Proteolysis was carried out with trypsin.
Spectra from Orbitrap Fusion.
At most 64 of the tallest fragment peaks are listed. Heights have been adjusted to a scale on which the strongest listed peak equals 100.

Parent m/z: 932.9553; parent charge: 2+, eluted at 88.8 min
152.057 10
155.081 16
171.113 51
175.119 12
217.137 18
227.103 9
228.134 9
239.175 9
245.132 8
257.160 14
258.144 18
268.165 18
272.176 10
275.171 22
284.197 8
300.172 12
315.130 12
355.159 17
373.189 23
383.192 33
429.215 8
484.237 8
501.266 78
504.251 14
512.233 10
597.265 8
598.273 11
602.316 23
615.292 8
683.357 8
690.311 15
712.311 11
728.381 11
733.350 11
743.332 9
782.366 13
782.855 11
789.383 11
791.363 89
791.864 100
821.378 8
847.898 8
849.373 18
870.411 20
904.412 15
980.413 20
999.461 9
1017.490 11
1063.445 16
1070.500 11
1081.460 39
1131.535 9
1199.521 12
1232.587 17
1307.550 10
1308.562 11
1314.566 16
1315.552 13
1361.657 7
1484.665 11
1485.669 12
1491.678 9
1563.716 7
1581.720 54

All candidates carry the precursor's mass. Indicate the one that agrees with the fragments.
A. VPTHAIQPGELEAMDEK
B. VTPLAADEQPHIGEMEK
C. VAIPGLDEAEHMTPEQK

Answer: C

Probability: 0.99
What each peak is:
155.081	internal PG
171.113	b2
227.103	internal PE
257.160	y2-18
258.144	y2-17
268.165	internal IPG
275.171	y2
284.197	b3
355.159	internal PEQ
383.192	internal PGLD
484.237	y4-17
501.266	y4
512.233	internal PGLDE
602.316	y5
733.350	y6
782.366	y14-18^2
782.855	y14-17^2
791.363	y14^2
791.864	y14^2+i
847.898	y15^2
870.411	y7
999.461	y8
1070.500	y9
1199.521	y10
1314.566	y11
1484.665	y13
1485.669	y13+i
1563.716	y14-18
1581.720	y14